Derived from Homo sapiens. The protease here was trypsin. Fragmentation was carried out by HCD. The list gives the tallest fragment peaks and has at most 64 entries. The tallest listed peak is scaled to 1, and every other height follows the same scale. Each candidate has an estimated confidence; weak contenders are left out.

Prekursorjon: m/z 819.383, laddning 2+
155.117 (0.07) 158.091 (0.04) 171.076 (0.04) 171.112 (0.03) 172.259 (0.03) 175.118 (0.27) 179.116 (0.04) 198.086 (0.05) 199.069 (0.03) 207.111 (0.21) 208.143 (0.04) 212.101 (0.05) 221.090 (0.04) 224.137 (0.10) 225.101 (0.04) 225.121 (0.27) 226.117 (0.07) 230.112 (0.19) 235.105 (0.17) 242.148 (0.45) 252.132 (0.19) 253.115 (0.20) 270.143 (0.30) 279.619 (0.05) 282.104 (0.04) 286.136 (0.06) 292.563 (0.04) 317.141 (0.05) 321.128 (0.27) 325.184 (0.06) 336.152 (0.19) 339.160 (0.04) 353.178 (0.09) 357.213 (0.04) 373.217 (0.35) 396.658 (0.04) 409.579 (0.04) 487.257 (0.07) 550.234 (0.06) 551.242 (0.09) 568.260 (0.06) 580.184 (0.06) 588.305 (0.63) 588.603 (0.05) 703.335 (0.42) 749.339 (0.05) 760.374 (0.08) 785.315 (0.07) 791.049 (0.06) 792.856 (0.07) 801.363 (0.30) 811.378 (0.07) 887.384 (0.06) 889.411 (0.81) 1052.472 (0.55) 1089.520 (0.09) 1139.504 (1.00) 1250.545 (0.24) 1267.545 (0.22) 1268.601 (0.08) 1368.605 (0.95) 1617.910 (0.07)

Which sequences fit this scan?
{"(ac)-QVTQSYWDTNPTR": "confident"}

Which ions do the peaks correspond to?
158.09,y1-NH3
171.08,b1
175.12,y1
212.10,NP internal
230.11,TQ internal
242.15,a2
252.13,b2-H2O
253.12,b2-NH3
270.14,b2
317.14,TQS internal
353.18,b3-H2O
373.22,y3
487.26,y4
588.31,y5
703.34,y6
749.34,b6
889.41,y7
1052.47,y8
1139.50,y9
1250.55,y10-NH3
1267.55,y10
1368.61,y11